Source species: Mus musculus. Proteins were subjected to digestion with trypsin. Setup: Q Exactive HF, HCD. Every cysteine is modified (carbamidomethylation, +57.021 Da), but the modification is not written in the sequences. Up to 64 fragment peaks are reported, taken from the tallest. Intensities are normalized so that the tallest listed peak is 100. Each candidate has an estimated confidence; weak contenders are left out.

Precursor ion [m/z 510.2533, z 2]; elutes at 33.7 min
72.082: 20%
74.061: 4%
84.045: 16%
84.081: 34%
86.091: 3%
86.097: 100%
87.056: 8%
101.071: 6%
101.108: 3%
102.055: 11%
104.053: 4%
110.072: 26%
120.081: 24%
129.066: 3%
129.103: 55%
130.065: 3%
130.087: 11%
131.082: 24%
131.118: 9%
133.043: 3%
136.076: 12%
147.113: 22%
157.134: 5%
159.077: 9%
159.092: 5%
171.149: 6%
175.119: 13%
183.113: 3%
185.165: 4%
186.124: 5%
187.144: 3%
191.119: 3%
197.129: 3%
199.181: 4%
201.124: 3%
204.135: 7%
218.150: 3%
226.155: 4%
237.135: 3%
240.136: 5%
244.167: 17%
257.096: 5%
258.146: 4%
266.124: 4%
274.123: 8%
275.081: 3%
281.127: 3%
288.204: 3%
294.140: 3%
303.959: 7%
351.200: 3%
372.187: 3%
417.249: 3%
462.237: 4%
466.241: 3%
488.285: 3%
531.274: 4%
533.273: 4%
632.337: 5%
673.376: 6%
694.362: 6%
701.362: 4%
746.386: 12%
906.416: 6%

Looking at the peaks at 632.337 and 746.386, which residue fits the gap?
The difference is 114.049, which corresponds to asparagine (N), residue mass 114.043.

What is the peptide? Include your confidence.
ICNGISMPK (secure, 99%)

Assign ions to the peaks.
m/z 84.081: immonium K-NH3
m/z 86.097: immonium L/I
m/z 87.056: immonium N
m/z 101.108: immonium K
m/z 104.053: immonium M
m/z 129.103: y1-H2O
m/z 130.087: y1-NH3
m/z 133.043: immonium C(cam)
m/z 147.113: y1
m/z 226.155: y2-H2O
m/z 240.136: int GIS-H2O
m/z 244.167: y2
m/z 258.146: int GIS
m/z 274.123: b2
m/z 372.187: int NGIS
m/z 462.237: y4
m/z 632.337: y6
m/z 746.386: y7
m/z 906.416: y8

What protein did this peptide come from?
Fibronectin type III and SPRY domain-containing protein 2 (Fsd2, Q8BZ52), residues 703 to 711.